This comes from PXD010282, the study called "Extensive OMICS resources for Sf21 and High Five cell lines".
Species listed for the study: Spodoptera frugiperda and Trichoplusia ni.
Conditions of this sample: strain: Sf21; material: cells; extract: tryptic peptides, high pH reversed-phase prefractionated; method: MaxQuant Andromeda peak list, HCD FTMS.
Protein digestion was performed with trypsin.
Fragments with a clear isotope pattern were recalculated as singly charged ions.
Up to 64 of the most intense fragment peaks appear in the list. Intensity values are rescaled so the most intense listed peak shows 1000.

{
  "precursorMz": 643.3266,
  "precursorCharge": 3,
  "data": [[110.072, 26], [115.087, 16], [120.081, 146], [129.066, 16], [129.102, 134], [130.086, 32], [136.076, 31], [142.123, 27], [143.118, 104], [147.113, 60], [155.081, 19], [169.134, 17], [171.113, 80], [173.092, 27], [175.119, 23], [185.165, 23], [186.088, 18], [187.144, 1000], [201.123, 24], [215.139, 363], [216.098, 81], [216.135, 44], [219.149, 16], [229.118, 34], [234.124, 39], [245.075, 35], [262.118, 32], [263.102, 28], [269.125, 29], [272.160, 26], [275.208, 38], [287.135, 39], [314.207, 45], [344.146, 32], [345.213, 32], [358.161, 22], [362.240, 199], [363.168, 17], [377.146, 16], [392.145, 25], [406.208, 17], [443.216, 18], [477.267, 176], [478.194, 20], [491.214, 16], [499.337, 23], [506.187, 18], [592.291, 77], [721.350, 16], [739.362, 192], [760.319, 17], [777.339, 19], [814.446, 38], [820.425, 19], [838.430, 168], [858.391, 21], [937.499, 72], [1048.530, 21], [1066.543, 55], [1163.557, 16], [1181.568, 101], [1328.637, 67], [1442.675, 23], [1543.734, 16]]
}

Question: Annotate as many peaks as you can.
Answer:
a2	187.144
b2	215.139
y3	362.240
y6	739.362
y4	477.267
y7	838.430
immonium F	120.081
y1-H2O	129.102
internal-VA-CO	143.118
y10	1181.568
internal-TN	216.098
internal-VA	171.113
y5	592.291
y8	937.499
y11	1328.637
y1	147.113
y9	1066.543
b3	314.207
internal-SK	216.135
internal-NF-CO	234.124
internal-ATN	287.135
y2	275.208
internal-DE	245.075
internal-EV	229.118
internal-NF	262.118
y1-NH3	130.086
y3-NH3	345.213
internal-DEV	344.146
internal-ATN-H2O	269.125
internal-FD	263.102
internal-AT	173.092
internal-VAT	272.160
internal-FDE	392.145
internal-EV-CO	201.123
y12	1442.675
y9-H2O	1048.530
internal-TNFD	478.194
y7-H2O	820.425
internal-AT-H2O	155.081
internal-DEVV	443.216
internal-NFDE	506.187
internal-TNF	363.168
internal-NFD	377.146
y13	1543.734
internal-FDEV	491.214
y10-H2O	1163.557
y6-H2O	721.350

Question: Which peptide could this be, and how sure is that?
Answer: TLVATNFDEVVFDN(deam)SKK
Confidence in the match: 0.99

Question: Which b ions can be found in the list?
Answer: b2 and b3.

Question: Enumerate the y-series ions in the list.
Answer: y1, y2, y3, y4, y5, y6, y7, y8, y9, y10, y11, y12 and y13.

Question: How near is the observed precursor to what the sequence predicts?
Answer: The calculated m/z equals 643.3264; accordingly, the error equals +0.3 ppm.

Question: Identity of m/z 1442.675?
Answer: The ion y12 gives the peak at m/z 1442.675; it corresponds to the last 12 residues (NFDEVVFDNSKK), charge 1+.